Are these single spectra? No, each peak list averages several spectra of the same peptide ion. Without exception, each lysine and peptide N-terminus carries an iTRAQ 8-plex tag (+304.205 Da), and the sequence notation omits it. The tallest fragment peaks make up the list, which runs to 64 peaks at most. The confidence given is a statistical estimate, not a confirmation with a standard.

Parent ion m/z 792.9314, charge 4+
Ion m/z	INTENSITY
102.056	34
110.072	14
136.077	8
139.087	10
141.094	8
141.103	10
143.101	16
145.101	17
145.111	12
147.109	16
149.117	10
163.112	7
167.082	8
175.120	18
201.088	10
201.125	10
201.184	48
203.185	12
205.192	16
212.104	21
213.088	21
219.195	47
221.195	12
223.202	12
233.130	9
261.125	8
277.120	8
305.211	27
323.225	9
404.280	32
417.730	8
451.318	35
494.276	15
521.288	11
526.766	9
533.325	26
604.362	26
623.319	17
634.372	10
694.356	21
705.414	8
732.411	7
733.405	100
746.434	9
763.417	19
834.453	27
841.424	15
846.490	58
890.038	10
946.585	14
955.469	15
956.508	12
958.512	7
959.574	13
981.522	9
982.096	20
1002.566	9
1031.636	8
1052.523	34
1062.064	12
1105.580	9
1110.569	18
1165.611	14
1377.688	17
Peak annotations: 102.056 -> immonium E | 175.120 -> y1 | 201.088 -> internal EA | 201.125 -> internal IS | 212.104 -> internal PN | 213.088 -> internal PD | 305.211 -> cleaved tag | 404.280 -> b1 | 494.276 -> y4 | 526.766 -> y9(2+) | 533.325 -> b2 | 604.362 -> b3 | 623.319 -> y5 | 694.356 -> y6 | 705.414 -> a4 | 733.405 -> b4 | 746.434 -> internal PDKT | 841.424 -> y7 | 846.490 -> b5 | 955.469 -> y8 | 958.512 -> internal PDKTPD | 959.574 -> b6 | 1002.566 -> b13(2+) | 1052.523 -> y9 | 1062.064 -> y16(2+) | 1105.580 -> y17(2+) | 1165.611 -> y10 | 1377.688 -> y12
Sequence: VEAEIISPDKTPDLPNFAETFAR
Assignment confidence: high, 99%
PTMs: only the fixed ones; Elemental formula: C129[13C]14H226N34[15N]2O44; Residues whose order the peaks leave open: P8-T11, P12-D13, T20-A22

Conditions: Taxonomy: Escherichia coli. Method used for fragmentation: HCD.